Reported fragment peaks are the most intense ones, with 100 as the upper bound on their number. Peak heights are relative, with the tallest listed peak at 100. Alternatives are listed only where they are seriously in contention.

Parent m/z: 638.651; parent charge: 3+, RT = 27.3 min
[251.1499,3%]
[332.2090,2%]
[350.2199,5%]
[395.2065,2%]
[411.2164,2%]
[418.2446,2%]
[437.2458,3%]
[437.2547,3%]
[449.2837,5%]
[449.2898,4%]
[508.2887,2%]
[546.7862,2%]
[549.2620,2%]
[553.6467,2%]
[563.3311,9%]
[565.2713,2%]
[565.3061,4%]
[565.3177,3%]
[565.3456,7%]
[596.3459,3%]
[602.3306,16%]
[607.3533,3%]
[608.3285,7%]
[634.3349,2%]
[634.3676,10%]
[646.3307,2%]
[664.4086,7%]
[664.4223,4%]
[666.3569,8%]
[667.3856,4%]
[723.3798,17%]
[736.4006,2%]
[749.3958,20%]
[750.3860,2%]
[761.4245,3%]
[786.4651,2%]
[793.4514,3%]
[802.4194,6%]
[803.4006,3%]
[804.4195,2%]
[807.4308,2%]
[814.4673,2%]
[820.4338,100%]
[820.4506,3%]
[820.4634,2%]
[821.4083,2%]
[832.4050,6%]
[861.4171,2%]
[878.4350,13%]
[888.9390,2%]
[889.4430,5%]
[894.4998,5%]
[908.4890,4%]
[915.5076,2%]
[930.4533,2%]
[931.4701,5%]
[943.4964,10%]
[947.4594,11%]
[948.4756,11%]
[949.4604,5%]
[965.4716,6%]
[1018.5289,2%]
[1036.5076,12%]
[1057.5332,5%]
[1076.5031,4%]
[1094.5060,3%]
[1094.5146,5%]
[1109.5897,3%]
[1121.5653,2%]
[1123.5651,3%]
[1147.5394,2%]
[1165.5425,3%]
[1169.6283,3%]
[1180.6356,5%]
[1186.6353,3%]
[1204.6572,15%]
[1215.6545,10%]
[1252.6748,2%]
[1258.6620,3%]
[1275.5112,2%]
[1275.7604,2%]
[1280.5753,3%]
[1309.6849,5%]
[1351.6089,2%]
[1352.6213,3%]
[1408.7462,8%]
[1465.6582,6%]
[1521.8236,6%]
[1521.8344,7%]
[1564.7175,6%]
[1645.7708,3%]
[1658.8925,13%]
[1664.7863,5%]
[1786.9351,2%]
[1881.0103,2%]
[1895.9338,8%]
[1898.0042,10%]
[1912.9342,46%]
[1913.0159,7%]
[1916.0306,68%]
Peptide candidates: {"HLVVNADESEPGTFKDR": "99%"}
Modified residues: none; Elemental formula: C82H128N24O29; Share of listed intensity explained: 42%; Protein match: NADH-quinone oxidoreductase subunit F (nuoF, A0A3M7TES4); Residues: 76-92; Species: Chryseobacterium nematophagum; Observed mass: 1912.931 Da; Order not fixed by the main ion series: K15-R17
Explained peaks:
418.2446	y3
565.3061	y4
666.3569	y5
723.3798	y6
820.4338	y7
1036.5076	y9
1165.5425	y10
1280.5753	y11
1351.6089	y12
1465.6582	y13
1564.7175	y14
832.4050	y15²⁺
888.9390	y16²⁺
251.1499	b2
350.2199	b3
449.2898	b4
563.3311	b5
634.3676	b6
749.3958	b7
878.4350	b8
965.4716	b9
1094.5146	b10
802.4194	y7-H2O
803.4006	y7-NH3
931.4701	y8-H2O
1147.5394	y10-H2O
1645.7708	y15-H2O
332.2090	b3-H2O
861.4171	b8-NH3
947.4594	b9-H2O
1076.5031	b10-H2O
1352.6213	y12 13C
Looks chimeric with: KEHLVEATNTEVKVYR [z=3] - b3 395.2065, y3 437.2547, b4 508.2887, y4 565.3456, b5 607.3533, b6 736.4006, y7 894.4998, b8 908.4890, y9 1109.5897, y10 1180.6356, y11 1309.6849, y12 1408.7462, y13 1521.8344, y14 1658.8925

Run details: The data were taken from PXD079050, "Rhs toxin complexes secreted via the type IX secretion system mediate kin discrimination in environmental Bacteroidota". Species: Chryseobacterium nematophagum. Experimental condition: material: culture supernatant (secreted proteins); genotype: wild type; time: overnight culture; extract: TCA precipitation. The peptides come from proteins digested with trypsin. The spectra were recorded on timsTOF HT.